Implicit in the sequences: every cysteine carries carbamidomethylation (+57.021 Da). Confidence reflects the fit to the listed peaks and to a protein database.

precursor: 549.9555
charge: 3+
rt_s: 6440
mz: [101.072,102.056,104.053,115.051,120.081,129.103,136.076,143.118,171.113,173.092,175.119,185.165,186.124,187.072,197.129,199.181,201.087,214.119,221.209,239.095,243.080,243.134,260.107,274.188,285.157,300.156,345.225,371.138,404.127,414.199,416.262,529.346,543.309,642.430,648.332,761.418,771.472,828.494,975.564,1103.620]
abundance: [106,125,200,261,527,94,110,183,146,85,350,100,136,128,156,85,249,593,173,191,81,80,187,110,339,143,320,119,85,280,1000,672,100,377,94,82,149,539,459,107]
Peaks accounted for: 175.119 -> y1, 274.188 -> y2, 345.225 -> y3, 416.262 -> y4, 529.346 -> y5, 642.430 -> y6, 771.472 -> y7, 828.494 -> y8, 975.564 -> y9, 1103.620 -> y10, 115.051 -> b1, 214.119 -> b2, 285.157 -> b3, 414.199 -> b4, 543.309 -> y10-H2O++, 186.124 -> a2, 143.118 -> int. VA-CO, 171.113 -> int. VA, 173.092 -> int. AE-CO, 187.072 -> int. GE, 201.087 -> int. AE, 243.134 -> int. EL, 260.107 -> int. MQ, 300.156 -> int. VAE, 101.072 -> Imm-Q, 102.056 -> Imm-E, 104.053 -> Imm-M, 120.081 -> Imm-F
Candidate sequences:
* [Carbamyl]-AVAEMQFGELLAAVR (99%)
Modified residues: carbamylation on the N-terminus | Molecular formula: C72H118N20O22S | Calculated monoisotopic mass: 1646.8450 Da | Matched intensity: 85% | Bonds covered: 14 of 14 | Neutral mass: 1646.845 Da | Stretches of unproven order: none

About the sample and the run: Species sampled: Homo sapiens. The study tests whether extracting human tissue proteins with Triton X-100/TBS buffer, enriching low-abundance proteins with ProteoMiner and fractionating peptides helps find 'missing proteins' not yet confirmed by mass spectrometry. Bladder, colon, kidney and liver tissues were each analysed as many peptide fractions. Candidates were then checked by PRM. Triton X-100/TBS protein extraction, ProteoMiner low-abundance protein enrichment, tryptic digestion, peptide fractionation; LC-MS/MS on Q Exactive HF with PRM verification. Sample details: material: bladder tissue; method: LC-MS/MS, Q Exactive HF. The digestion used trypsin. Peptide fragmentation: HCD.